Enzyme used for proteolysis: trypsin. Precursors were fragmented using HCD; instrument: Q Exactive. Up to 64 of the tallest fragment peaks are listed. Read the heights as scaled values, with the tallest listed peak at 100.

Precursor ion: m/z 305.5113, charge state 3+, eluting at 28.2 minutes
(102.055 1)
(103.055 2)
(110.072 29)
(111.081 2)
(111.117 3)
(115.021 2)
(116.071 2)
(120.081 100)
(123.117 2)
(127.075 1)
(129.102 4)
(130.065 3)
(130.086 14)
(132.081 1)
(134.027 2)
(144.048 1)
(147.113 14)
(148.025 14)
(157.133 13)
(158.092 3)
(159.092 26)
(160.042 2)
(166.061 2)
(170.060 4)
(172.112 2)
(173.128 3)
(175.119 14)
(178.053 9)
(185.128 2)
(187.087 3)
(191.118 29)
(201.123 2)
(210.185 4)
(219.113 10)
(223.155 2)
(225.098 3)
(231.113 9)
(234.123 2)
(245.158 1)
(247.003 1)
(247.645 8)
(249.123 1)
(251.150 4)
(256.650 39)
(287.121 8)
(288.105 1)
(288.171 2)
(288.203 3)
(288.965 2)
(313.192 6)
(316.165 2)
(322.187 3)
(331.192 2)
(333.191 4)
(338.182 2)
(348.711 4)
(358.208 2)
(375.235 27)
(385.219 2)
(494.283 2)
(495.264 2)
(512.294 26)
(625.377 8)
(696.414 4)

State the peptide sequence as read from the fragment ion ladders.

For precursor m/z 305.5113 and charge 3+: neutral mass 913.512 Da.

For the y series, read from the C-terminus and start from water plus a proton (19.018):
y1 175.119: +156.101 = R
y2 288.203: +113.084 = L/I
y3 375.235: +87.032 = S
y4 512.294: +137.059 = H
y5 625.377: +113.083 = L/I
y6 696.414: +71.037 = A
Interval from the last y ion to the full peptide (MH+): 218.11 = maybe A + F; order not shown

Combined: (218.11 Da)ALHSLR. These steps give only the mass of each gap. L is written for L/I.

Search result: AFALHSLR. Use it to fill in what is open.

Gap 218.11 -> AF (218.106)
Total: 913.513 Da calculated, 913.512 Da from the precursor.

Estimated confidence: 99%
Matched peaks: 175.119 y1+ | 288.203 y2+ | 375.235 y3+ | 512.294 y4+ | 256.650 y4++ | 625.377 y5+ | 313.192 y5++ | 696.414 y6+ | 348.711 y6++ | 219.113 b2+ | 158.092 y1-NH3+ | 358.208 y3-NH3+ | 494.283 y4-H2O+ | 495.264 y4-NH3+ | 247.645 y4-H2O++ | 385.219 b4-H2O+ | 191.118 a2+ | 157.133 int AL-CO | 173.128 int SL-CO | 185.128 int AL | 201.123 int SL | 223.155 int LH-CO | 225.098 int HS | 251.150 int LH | 322.187 int ALH | 338.182 int LHS | 110.072 imm. H | 120.081 imm. F